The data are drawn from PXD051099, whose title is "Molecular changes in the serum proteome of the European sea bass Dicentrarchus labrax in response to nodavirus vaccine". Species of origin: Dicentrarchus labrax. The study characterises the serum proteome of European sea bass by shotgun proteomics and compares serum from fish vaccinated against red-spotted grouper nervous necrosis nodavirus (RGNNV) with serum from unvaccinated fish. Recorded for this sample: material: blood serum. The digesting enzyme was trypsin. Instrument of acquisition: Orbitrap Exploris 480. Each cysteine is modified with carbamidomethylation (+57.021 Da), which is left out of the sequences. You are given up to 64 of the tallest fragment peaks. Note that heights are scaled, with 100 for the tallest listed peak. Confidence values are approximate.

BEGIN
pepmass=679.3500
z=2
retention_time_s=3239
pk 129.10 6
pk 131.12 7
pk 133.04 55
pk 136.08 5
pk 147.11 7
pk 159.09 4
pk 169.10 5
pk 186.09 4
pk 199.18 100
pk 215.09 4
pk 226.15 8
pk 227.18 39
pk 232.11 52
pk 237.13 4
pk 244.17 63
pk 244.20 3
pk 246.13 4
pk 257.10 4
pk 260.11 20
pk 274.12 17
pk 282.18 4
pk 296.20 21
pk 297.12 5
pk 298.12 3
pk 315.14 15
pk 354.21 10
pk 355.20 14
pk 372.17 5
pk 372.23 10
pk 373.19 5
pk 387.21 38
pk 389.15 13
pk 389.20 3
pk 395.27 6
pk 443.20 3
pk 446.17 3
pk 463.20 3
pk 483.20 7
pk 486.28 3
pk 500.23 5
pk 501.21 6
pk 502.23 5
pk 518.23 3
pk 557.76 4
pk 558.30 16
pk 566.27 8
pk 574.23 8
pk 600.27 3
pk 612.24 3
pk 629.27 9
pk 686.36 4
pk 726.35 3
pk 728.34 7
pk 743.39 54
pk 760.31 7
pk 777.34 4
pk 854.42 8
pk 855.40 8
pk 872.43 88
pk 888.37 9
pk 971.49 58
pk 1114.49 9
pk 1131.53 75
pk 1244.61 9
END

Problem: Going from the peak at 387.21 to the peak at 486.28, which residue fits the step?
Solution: That is a gap of 99.07, so it matches valine (V) (residue mass 99.07).

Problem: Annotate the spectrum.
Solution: 147.11 is y1 +K; 244.17 is y2 +P; 372.23 is y3 +Q; 558.30 is y4 +W; 686.36 is y5 +Q; 743.39 is y6 +G; 872.43 is y7 +E; 971.49 is y8 +V; 1131.53 is y9 +C; 566.27 is y9++; 1244.61 is y10 +L; 227.18 is b2 +IL; 387.21 is b3 +C; 486.28 is b4 +V; 129.10 is y1-H2O; 226.15 is y2-H2O; 354.21 is y3-H2O; 355.20 is y3-NH3; 726.35 is y6-NH3; 854.42 is y7-H2O; 855.40 is y7-NH3; 1114.49 is y9-NH3; 199.18 is a2; 186.09 is internal GQ; 232.11 is internal CV-CO; 246.13 is internal LC-CO; 260.11 is internal CV; 274.12 is internal LC; 315.14 is internal QW; 372.17 is internal GQW; 373.19 is internal LCV; 443.20 is internal QWQ; 446.17 is internal CVEG; 500.23 is internal GQWQ; 501.21 is internal EGQW; 502.23 is internal LCVE; 133.04 is imm(C(cam)); 159.09 is imm(W)

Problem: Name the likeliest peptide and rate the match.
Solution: ILCVEGQWQPK
P(correct): 0.99
Next best: none